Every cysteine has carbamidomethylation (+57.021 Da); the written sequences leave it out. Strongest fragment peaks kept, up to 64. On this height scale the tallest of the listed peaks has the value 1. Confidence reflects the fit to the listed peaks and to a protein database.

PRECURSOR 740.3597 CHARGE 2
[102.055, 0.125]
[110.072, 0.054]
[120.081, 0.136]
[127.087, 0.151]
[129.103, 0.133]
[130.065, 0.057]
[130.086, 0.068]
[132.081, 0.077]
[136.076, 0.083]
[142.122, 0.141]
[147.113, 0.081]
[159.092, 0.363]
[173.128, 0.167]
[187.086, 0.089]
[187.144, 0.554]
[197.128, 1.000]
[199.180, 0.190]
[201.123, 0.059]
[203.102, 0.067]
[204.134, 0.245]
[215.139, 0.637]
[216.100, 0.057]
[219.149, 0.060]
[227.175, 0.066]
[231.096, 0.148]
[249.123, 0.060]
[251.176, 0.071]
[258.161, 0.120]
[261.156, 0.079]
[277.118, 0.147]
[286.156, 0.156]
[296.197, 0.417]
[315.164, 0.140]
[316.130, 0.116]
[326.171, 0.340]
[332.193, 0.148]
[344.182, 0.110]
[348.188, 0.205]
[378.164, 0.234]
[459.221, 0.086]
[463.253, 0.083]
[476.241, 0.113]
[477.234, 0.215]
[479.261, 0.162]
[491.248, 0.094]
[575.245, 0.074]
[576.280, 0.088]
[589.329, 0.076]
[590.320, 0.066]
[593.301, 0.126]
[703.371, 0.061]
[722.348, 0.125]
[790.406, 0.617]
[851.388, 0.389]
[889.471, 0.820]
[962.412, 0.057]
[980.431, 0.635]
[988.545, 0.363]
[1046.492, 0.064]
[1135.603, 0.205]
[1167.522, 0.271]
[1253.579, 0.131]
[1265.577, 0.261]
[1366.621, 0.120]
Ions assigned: 197.128 is b2-H2O, 215.139 is b2, 980.431 is y8, 187.144 is a2, 296.197 is b3-H2O, 851.388 is y7, 159.092 is Imm-W, 1265.577 is y10, 204.134 is y2, 173.128 is internal TV-CO, 479.261 is y4, 286.156 is internal VW, 332.193 is y3, 315.164 is y3-NH3, 120.081 is Imm-F, 129.103 is y1-H2O, 593.301 is y5, 102.055 is Imm-E, 722.348 is y6, 1366.621 is y11, 258.161 is internal VW-CO, 316.130 is internal WE, 576.280 is y5-NH3, 147.113 is y1, 575.245 is y9-NH3 2+, 130.086 is y1-NH3, 201.123 is internal TV, 962.412 is y8-H2O
What it could be:
* ITVWEEENFQGK: 99%
Mods: none
Chemical formula: C67H98N16O22
Backbone bonds with an ion: 10 of 11
Source protein: Beta-crystallin A2 (cryba2a, Q6IQU2)

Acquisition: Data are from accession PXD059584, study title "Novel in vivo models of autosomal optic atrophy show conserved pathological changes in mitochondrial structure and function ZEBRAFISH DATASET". The specimen is from Danio rerio. Conditions of this sample: material: larval heads. Protein digestion was performed with trypsin. The spectra were recorded on Q Exactive. These are deconvoluted peaks, so an ion of higher charge, the precursor included, can appear at its 1+ m/z.